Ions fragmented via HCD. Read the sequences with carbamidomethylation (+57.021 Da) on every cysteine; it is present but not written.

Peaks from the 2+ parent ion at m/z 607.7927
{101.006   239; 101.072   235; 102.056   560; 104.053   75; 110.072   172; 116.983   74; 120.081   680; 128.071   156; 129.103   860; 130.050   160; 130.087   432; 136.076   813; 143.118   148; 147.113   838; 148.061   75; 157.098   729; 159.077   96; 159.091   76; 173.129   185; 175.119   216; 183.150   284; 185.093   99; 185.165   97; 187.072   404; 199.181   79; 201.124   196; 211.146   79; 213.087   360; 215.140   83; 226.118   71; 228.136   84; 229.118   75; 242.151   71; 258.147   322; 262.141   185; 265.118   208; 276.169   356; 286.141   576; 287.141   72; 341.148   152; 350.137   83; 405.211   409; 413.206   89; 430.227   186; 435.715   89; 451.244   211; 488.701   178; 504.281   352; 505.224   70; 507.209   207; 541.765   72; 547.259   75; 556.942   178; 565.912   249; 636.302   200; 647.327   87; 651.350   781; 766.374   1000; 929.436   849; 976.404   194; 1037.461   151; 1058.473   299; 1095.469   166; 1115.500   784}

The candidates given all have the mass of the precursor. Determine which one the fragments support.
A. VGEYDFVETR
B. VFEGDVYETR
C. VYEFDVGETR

Chosen: A (VGEYDFVETR). Matched b and y ion counts: 11 for A, 4 for B and 4 for C.

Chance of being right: 99%
Marked peaks: 102.056 = Imm-E; 120.081 = Imm-F; 129.103 = a2; 136.076 = Imm-Y; 157.098 = b2; 159.077 = internal GE-CO; 175.119 = y1; 187.072 = internal GE; 201.124 = internal VE-CO; 229.118 = internal VE; 258.147 = a3; 276.169 = y2; 286.141 = b3; 350.137 = internal GEY; 405.211 = y3; 504.281 = y4; 651.350 = y5; 766.374 = y6; 929.436 = y7; 1058.473 = y8; 1115.500 = y9